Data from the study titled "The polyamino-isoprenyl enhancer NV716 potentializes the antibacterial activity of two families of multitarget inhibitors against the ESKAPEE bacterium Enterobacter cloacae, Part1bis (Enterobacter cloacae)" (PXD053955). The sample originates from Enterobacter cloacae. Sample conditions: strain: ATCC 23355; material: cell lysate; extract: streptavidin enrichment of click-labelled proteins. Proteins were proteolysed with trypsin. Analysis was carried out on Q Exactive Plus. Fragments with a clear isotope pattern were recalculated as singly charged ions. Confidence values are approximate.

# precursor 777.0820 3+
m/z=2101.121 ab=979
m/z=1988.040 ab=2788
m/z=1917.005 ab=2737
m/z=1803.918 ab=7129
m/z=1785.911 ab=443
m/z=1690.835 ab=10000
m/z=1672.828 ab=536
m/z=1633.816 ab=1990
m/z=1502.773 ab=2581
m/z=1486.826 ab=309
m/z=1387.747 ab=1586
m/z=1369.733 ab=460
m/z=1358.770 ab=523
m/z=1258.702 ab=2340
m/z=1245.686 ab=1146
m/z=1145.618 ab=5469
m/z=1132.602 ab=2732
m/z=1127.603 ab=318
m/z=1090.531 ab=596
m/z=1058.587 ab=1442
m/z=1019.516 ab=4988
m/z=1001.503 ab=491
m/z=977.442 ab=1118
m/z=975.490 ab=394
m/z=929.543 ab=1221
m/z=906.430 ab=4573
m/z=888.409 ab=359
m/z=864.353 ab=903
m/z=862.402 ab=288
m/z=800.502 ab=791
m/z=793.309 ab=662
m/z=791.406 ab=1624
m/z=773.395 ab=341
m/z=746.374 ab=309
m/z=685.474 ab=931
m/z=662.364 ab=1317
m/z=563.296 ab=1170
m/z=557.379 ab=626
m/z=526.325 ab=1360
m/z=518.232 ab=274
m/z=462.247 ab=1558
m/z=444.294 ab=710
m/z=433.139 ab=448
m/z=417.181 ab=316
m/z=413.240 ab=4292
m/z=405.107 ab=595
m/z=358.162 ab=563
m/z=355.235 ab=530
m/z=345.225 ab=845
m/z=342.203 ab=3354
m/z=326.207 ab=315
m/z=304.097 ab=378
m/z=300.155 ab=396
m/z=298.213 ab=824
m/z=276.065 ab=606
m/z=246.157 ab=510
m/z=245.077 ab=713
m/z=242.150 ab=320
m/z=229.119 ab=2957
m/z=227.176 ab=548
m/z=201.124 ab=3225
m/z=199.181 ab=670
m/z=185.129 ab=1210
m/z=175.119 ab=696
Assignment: DIIAILGMDELSEEDKLVVAR (99%)
Modifications: none
Formula: C101H173N25O35S
Monoisotopic mass: 2328.2247 Da
Precursor mass error: -0.2 ppm
Share of listed intensity explained: 71%
Bond coverage: 19 of 20
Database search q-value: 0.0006
Neutral mass: 2328.224 Da
Matched peaks:
m/z=2101.121 ab=979 ion=y19+
m/z=1988.040 ab=2788 ion=y18+
m/z=1917.005 ab=2737 ion=y17+
m/z=1803.918 ab=7129 ion=y16+
m/z=1785.911 ab=443 ion=y16-H2O+
m/z=1690.835 ab=10000 ion=y15+
m/z=1672.828 ab=536 ion=y15-H2O+
m/z=1633.816 ab=1990 ion=y14+
m/z=1502.773 ab=2581 ion=y13+
m/z=1486.826 ab=309 ion=?
m/z=1387.747 ab=1586 ion=y12+
m/z=1369.733 ab=460 ion=y12-H2O+
m/z=1358.770 ab=523 ion=?
m/z=1258.702 ab=2340 ion=y11+
m/z=1245.686 ab=1146 ion=?
m/z=1145.618 ab=5469 ion=y10+
m/z=1132.602 ab=2732 ion=?
m/z=1127.603 ab=318 ion=y10-H2O+
m/z=1090.531 ab=596 ion=?
m/z=1058.587 ab=1442 ion=y9+
m/z=1019.516 ab=4988 ion=?
m/z=1001.503 ab=491 ion=?
m/z=977.442 ab=1118 ion=?
m/z=975.490 ab=394 ion=?
m/z=929.543 ab=1221 ion=y8+
m/z=906.430 ab=4573 ion=?
m/z=888.409 ab=359 ion=?
m/z=864.353 ab=903 ion=?
m/z=862.402 ab=288 ion=?
m/z=800.502 ab=791 ion=y7+
m/z=793.309 ab=662 ion=?
m/z=791.406 ab=1624 ion=?
m/z=773.395 ab=341 ion=?
m/z=746.374 ab=309 ion=?
m/z=685.474 ab=931 ion=y6+
m/z=662.364 ab=1317 ion=?
m/z=563.296 ab=1170 ion=?
m/z=557.379 ab=626 ion=y5+
m/z=526.325 ab=1360 ion=b5+
m/z=518.232 ab=274 ion=?
m/z=462.247 ab=1558 ion=?
m/z=444.294 ab=710 ion=y4+
m/z=433.139 ab=448 ion=internal GMDE
m/z=417.181 ab=316 ion=internal LGMD
m/z=413.240 ab=4292 ion=b4+
m/z=405.107 ab=595 ion=?
m/z=358.162 ab=563 ion=internal DEL
m/z=355.235 ab=530 ion=internal AILG
m/z=345.225 ab=845 ion=y3+
m/z=342.203 ab=3354 ion=b3+
m/z=326.207 ab=315 ion=?
m/z=304.097 ab=378 ion=internal GMD
m/z=300.155 ab=396 ion=?
m/z=298.213 ab=824 ion=internal IIA
m/z=276.065 ab=606 ion=?
m/z=246.157 ab=510 ion=y2+
m/z=245.077 ab=713 ion=internal DE
m/z=242.150 ab=320 ion=?
m/z=229.119 ab=2957 ion=b2+
m/z=227.176 ab=548 ion=internal II
m/z=201.124 ab=3225 ion=a2+
m/z=199.181 ab=670 ion=internal II-CO
m/z=185.129 ab=1210 ion=internal IA
m/z=175.119 ab=696 ion=y1+